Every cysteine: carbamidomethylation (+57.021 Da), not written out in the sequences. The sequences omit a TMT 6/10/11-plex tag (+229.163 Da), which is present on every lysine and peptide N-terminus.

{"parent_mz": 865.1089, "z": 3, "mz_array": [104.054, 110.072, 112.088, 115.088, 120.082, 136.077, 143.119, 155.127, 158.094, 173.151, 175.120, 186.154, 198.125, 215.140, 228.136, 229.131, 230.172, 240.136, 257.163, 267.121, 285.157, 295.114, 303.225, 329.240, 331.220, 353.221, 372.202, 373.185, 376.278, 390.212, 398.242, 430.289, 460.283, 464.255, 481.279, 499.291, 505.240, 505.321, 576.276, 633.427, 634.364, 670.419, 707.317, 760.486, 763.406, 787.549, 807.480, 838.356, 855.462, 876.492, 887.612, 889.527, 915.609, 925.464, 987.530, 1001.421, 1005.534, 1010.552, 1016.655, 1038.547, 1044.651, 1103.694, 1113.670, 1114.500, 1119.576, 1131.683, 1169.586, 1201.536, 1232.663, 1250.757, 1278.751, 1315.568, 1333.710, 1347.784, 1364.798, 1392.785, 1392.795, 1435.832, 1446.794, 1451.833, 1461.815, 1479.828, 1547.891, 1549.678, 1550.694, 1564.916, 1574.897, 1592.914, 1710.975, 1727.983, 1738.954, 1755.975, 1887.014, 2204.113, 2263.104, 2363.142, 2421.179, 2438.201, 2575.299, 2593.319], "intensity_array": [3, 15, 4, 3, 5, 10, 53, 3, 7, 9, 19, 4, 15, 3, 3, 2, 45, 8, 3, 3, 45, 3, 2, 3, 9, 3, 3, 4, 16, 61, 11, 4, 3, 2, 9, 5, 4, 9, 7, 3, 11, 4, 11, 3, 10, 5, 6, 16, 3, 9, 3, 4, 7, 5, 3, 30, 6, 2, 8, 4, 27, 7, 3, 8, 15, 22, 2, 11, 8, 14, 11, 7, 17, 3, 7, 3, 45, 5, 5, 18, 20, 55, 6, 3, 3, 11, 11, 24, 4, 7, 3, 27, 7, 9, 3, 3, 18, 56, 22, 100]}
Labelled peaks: {"104.05": "immonium M", "112.09": "immonium R-NH3", "120.08": "immonium F", "136.08": "immonium Y", "158.09": "y1-NH3", "175.12": "y1", "229.13": "y2-NH3", "230.17": "cleaved tag", "303.23": "a1", "331.22": "b1", "372.20": "y4-H2O", "373.19": "y4-NH3", "390.21": "y4", "430.29": "b2", "505.24": "y5", "576.28": "y6", "707.32": "y7", "787.55": "b3", "838.36": "y8", "887.61": "a4", "915.61": "b4", "1001.42": "y9", "1016.66": "a5", "1044.65": "b5", "1103.69": "a6", "1113.67": "b6-H2O", "1114.50": "y10", "1131.68": "b6", "1201.54": "y11", "1250.76": "a7", "1278.75": "b7", "1315.57": "y12", "1364.80": "a8", "1392.79": "b8", "1451.83": "a9", "1461.82": "b9-H2O", "1479.83": "b9", "1549.68": "y14", "1550.69": "y14 M+1", "1564.92": "a10", "1574.90": "b10-H2O", "1592.91": "b10", "1727.98": "a11", "1738.95": "b11-NH3", "1755.98": "b11", "1887.01": "b12", "2204.11": "b15", "2263.10": "y18", "2593.32": "parent"}
Putative IDs: {"TVKQESFNSIYMMADSGAR": "99%"}
Chemical formula: C106[13C]8H183N27[15N]2O35S2
Monoisotopic mass: 2592.3082 Da
Bond coverage: 16 of 18
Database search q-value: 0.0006
Organism: Cupriavidus necator
Order not shown by the fragments: S16-A18

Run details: Source organism: Cupriavidus necator H16. Conditions of this sample: strain: H16; material: cells. Proteins were digested with trypsin. The data come from Q Exactive. Charge deconvolution was applied to those fragments whose charge was readable.